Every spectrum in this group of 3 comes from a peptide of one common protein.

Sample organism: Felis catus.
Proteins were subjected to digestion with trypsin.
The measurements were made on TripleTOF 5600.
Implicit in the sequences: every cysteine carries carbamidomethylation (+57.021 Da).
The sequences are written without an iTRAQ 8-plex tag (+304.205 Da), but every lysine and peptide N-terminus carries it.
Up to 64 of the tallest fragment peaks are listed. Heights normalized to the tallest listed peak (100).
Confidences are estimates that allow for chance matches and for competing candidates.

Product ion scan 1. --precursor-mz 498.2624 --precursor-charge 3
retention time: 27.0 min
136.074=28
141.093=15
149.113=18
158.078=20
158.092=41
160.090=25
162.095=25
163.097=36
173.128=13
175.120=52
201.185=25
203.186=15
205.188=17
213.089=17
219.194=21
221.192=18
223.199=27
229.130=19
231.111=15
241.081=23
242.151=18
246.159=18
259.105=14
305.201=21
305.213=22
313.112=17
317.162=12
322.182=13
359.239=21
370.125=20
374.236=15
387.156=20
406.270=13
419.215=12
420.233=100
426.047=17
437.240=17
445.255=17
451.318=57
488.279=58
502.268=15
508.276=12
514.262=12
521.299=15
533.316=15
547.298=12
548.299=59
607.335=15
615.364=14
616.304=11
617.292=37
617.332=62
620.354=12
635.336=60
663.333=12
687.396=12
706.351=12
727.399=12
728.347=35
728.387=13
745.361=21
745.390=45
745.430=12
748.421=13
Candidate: DQSLQEELAR
Reliability: 99%
Identified fragments: 175.12 -> y1 | 246.16 -> y2 | 359.24 -> y3 | 488.28 -> y4 | 617.33 -> y5 | 745.39 -> y6 | 420.23 -> b1 | 548.30 -> b2 | 635.34 -> b3 | 748.42 -> b4 | 158.09 -> y1-NH3 | 229.13 -> y2-NH3 | 728.35 -> y6-NH3 | 607.34 -> a3 | 387.16 -> int(QEE) | 305.21 -> cleaved tag

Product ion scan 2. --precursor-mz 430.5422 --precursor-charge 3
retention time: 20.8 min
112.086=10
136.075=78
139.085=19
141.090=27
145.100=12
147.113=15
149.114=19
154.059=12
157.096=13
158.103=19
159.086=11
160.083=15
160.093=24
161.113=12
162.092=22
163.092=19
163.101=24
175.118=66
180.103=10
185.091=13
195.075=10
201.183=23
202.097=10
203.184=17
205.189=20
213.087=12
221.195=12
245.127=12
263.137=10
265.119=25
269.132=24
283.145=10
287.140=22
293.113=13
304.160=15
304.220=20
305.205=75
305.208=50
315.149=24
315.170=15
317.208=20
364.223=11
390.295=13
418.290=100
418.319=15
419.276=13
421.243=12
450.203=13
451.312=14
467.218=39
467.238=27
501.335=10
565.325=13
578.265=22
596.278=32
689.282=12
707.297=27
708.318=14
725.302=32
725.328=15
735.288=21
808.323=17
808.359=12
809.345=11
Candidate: LM(ox)EEYER
Reliability: 99%
Identified fragments: 175.12 -> y1 | 304.16 -> y2 | 467.22 -> y3 | 725.30 -> y5 | 418.29 -> b1 | 565.33 -> b2 | 450.20 -> y3-NH3 | 707.30 -> y5-H2O | 390.30 -> a1 | 112.09 -> immonium R-NH3 | 136.08 -> immonium Y | 305.21 -> cleaved tag

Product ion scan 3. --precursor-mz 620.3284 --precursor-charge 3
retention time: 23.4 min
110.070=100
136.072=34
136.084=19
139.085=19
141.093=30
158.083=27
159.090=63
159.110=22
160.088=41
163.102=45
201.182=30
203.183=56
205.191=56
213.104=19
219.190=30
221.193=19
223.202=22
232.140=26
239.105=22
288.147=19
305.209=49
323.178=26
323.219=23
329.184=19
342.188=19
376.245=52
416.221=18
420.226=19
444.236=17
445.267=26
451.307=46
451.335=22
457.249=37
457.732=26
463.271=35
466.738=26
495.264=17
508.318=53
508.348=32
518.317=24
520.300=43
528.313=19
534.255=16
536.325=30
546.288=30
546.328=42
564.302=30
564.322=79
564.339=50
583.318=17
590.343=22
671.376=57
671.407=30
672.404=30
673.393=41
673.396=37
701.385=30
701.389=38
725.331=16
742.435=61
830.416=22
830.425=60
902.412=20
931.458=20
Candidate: ASTHETWAYGK
Reliability: 99%
Identified fragments: 451.31 -> y1 | 508.35 -> y2 | 671.41 -> y3 | 742.44 -> y4 | 376.25 -> b1 | 463.27 -> b2 | 564.32 -> b3 | 701.39 -> b4 | 830.43 -> b5 | 931.46 -> b6 | 445.27 -> b2-H2O | 546.33 -> b3-H2O | 342.19 -> b4-H2O(2+) | 536.33 -> a3 | 673.39 -> a4 | 110.07 -> immonium H | 136.07 -> immonium Y | 159.09 -> immonium W | 305.21 -> cleaved tag

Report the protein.
Actinin alpha 2 (ACTN2, A0ABI7XGL5).

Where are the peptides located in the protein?
LMEEYER (282-288), ASTHETWAYGK (410-420), DQSLQEELAR (622-631).

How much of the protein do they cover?
The covered part amounts to 28 of 894 residues (3%).